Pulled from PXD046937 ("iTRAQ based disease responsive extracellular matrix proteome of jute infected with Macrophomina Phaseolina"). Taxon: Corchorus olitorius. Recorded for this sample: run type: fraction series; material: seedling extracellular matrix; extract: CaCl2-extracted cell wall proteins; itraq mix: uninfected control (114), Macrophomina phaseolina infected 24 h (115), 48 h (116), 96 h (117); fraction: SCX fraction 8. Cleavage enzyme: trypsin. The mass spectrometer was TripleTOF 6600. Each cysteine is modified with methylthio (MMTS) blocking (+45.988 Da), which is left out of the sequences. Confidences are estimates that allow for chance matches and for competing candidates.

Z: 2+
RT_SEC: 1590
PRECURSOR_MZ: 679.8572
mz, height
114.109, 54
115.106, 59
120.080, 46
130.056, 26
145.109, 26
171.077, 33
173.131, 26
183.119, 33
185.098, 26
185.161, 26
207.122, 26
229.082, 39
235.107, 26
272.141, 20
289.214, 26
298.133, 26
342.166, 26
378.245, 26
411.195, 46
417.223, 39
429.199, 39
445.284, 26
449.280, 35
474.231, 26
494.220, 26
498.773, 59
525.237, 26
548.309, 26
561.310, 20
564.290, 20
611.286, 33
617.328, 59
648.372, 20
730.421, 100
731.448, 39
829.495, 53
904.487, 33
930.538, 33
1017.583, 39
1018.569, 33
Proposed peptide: [Acetyl]-ADLSTVLVTGAGGR [90%]
Mods: acetylation on the N-terminus
Formula: C57H99N17O21
Precursor mass error: -14.9 ppm
Matched intensity: 24%
Bond coverage: 6 of 13
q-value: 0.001
Organism: Corchorus olitorius
Neutral mass: 1357.700 Da
Stretches of unproven order: A1-D2, L7-T9, G10-R14
What each peak is:
417.223,y5
730.421,y8
829.495,y9
930.538,y10
229.082,b2
342.166,b3
429.199,b4